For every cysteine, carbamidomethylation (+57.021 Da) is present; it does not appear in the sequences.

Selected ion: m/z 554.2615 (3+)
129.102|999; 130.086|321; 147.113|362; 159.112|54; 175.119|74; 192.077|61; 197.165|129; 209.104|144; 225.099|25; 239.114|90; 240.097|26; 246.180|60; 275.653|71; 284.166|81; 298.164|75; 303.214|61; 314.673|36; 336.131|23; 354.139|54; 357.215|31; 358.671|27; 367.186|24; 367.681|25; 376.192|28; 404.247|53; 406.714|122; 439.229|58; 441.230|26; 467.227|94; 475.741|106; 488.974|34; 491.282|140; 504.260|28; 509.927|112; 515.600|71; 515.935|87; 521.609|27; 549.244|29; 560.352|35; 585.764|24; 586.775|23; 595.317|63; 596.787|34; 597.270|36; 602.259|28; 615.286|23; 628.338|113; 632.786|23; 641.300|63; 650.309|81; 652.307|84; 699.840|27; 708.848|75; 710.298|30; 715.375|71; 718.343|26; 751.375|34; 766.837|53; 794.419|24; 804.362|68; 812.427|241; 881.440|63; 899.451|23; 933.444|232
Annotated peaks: y1-H2O at 129.102, y1 at 147.113, y1-NH3 at 130.086, y8 at 812.427, y5 at 491.282, y8^2 at 406.714, y6 at 628.338, int(IDTH) at 467.227, b14-H3PO4^2 at 708.848, b5^2 at 298.164, y7 at 715.375, y9-H3PO4 at 881.440, b5 at 595.317, y2 at 246.180, y3^2 at 159.112, int(DTH) at 354.139, y14^2 at 766.837, y4 at 404.247, y6^2 at 314.673, b7-H3PO4 at 751.375, b3 at 357.215, y13^2 at 710.298, b7-H3PO4^2 at 376.192, y11^2 at 602.259, prec-H3PO4^3 at 521.609, b4-NH3 at 441.230, y8-H2O at 794.419, int(DTH-H2O) at 336.131
Shortlist:
1. KIDTHSS[Phospho]PSHSSAVK 0.70
2. KIDTHS[Phospho]SPSHSSAVK 0.25

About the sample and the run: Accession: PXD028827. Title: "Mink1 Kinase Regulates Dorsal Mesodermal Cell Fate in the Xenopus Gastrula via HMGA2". The sample material stems from Xenopus tropicalis. Conditions of this sample: material: whole embryo lysate, soluble fraction; genotype: mink1 crispant; treatment: Cas9 with mink1 sgRNA injection; time: stage 12. The instrument in this experiment was LTQ Orbitrap Elite.